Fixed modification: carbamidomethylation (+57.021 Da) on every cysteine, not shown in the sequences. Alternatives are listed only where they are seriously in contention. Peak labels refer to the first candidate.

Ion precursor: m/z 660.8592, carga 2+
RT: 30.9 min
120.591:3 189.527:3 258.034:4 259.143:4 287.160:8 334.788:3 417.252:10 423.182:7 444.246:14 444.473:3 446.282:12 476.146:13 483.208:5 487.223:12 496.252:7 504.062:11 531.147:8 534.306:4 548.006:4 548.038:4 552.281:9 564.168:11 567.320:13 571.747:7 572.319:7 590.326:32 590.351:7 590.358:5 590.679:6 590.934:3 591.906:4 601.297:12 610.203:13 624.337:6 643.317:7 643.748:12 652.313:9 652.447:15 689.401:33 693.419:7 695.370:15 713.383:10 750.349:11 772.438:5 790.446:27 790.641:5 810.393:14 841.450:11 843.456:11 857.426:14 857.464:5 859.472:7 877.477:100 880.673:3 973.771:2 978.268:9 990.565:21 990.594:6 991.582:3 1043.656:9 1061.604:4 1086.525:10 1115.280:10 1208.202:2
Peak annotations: 446.28 y4 | 590.33 y6 +GS | 689.40 y7 +V | 790.45 y8 +T | 877.48 y9 +S | 990.57 y10 +L | 1061.60 y11 +A | 444.25 b5 | 572.32 y6-H2O | 772.44 y8-H2O | 859.47 y9-H2O | 713.38 b8-H2O
Suggested sequence: TSAALSTVGSAISR [0.90]
PTMs: none
Formula: C54H97N17O21
Theoretical neutral mass: 1319.7045 Da
Backbone bonds with an ion: 7 of 13
Source protein: Tumor protein D54 (TPD52L2, O43399)
Species: Homo sapiens
Measured neutral mass: 1319.704 Da
Order not fixed by the main ion series: T1-A3, G9-S10, A11-R14

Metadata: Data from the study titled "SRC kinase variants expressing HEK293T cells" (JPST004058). Sample source (organism): Homo sapiens. Sample conditions: strain: HEK293T; material: cell lysate; extract: TiO2 phosphopeptide enrichment. Enzyme used for proteolysis: trypsin.